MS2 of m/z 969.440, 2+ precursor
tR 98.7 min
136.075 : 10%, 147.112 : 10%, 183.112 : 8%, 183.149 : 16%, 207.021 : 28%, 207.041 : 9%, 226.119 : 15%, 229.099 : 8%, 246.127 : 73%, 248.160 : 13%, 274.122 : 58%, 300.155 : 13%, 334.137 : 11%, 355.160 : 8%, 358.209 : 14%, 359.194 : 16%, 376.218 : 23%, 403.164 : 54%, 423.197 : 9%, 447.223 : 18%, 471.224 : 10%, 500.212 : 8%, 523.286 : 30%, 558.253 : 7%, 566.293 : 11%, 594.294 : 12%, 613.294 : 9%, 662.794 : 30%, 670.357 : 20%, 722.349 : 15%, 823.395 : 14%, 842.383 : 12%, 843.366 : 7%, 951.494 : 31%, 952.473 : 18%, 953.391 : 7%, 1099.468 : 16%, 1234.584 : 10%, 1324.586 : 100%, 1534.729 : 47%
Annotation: imm Y 136.075, y1 147.112, internal-PQ 226.119, a2 246.127, y2 248.160, b2 274.122, internal-PQE 355.160, b3 403.164, b4 500.212, b5 613.294, y11^2 662.794, y14-18^2 823.395, y7 842.383, y8-17 953.391, y9 1099.468, y11 1324.586, y13 1534.729
Top hit: C[+57.0215]LEPLPQEQGNMEYTK selected as M+1
Conf.: probable
Other possibilities: -
PTMs: carbamidomethylation on C1
Chemical formula: C82H129N21O29S2
Calculated monoisotopic mass: 1935.8706 Da
Species: Homo sapiens
Order taken from the database: C1-L2, P6-Q7, E8-Q9, G10-Y14

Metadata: The sample was prepared from Homo sapiens. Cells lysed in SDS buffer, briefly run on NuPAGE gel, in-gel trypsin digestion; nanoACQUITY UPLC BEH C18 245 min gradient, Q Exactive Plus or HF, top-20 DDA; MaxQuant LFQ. Sample details: strain: OVISE; material: cultured cells; genotype: ARID1A mutant with tet-inducible wild-type ARID1A; treatment: vehicle (DMSO); time: 96 h; medium: RPMI 1640 with 10% fetal calf serum. Proteolytic enzyme: trypsin. MS/MS fragmentation: HCD.